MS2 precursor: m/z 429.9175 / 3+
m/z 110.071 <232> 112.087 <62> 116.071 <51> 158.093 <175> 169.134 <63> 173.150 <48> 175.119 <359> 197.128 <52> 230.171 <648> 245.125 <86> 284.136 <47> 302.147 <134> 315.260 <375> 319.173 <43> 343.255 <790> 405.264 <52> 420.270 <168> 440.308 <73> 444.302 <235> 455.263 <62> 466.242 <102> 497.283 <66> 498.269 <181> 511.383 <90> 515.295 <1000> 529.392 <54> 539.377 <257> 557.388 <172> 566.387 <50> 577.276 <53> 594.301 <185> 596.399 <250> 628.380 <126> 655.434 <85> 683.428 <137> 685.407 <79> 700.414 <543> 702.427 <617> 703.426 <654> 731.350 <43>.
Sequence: [TMT6plex]-LTIHQYQR
Assignment confidence: 99%
Modifications: a TMT 6/10/11-plex tag on the N-terminus
Elemental formula: C55[13C]4H95N16[15N]O15
Matched intensity: 44%
Protein match: DNA-directed RNA polymerase subunit beta'' (rpoC2, Q7PCJ6)
Location: 184-191
Order not shown by the fragments: Y6-Q7
Interpreted peaks: Imm-H (110.071), Imm-R-NH3 (112.087), y1-NH3 (158.093), y1 (175.119), cleaved tag (230.171), a1 (315.260), b1 (343.255), b2 (444.302), y3 (466.242), a3 (529.392), b3-H2O (539.377), b3 (557.388), y4-NH3 (577.276), y4 (594.301)

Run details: Species of origin: Chlamydomonas reinhardtii. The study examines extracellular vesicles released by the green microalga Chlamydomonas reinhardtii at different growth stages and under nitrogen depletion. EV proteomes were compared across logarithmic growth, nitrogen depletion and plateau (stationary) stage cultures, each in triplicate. Cells grown in TAP or nitrogen-free TAP under continuous light at 25 °C; extracellular vesicles isolated from culture medium and proteins analysed by LC-MS/MS on an Orbitrap Fusion. Sample details: material: extracellular vesicles from culture medium. The proteins had been digested by trypsin. Instrument: Orbitrap Fusion; fragmentation: HCD.